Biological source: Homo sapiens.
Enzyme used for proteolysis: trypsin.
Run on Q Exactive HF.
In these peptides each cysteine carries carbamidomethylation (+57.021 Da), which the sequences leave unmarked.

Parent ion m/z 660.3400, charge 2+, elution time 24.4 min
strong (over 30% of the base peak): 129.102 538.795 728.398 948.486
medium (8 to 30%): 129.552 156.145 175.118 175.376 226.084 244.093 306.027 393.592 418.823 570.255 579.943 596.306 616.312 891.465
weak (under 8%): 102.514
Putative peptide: NEKGYGPATQVR
Confidence in the match: probable
PTMs: none
Share of listed intensity explained: 54%
Bond coverage: 5 of 11
Fragment ions: y1 (175.118); y7 (728.398); y8 (891.465); y9 (948.486); y10^2 (538.795); b2 (244.093); b2-H2O (226.084)